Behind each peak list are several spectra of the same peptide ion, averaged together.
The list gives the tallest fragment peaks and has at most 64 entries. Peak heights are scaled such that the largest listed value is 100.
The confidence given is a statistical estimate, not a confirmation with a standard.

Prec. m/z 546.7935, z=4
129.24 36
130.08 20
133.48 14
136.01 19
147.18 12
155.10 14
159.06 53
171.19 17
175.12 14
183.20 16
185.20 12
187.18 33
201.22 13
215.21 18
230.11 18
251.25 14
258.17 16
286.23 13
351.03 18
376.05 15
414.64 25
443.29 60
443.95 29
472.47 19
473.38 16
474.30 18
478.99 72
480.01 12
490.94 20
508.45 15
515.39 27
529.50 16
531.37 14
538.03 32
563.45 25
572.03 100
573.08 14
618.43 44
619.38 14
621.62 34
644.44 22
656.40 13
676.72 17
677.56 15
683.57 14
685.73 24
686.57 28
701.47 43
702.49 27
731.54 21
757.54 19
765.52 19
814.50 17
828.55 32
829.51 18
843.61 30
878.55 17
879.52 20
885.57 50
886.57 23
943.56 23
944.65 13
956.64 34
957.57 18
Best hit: KVQSSNGLEVWAGPLSNNRK (0.99)
Mods: none; Formula: C94H154N30O30; Calculated mass: 2183.1447 Da; Share of listed intensity explained: 51%
Peaks accounted for: y1-H2O (129.24), y1 (147.18), immonium W (159.06), y2-NH3 (286.23), b4 or y8(2+) (443.29), b9(2+) (472.47), y9(2+) (478.99), y4 (531.37), y10(2+) (572.03), y5 (618.43), y5 isotope (619.38), y11(2+) (621.62), b6 (644.44), b7 (701.47), y6 (731.54), b8 (814.50), y7 (828.55), y7 isotope (829.51), y8 (885.57), y8 isotope (886.57), b9 (943.56), b9 isotope (944.65), y9 (956.64), y9 isotope (957.57)

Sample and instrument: Species: Zea mays. Fragmentation method: HCD. Fragment tolerance: 0.5 m/z.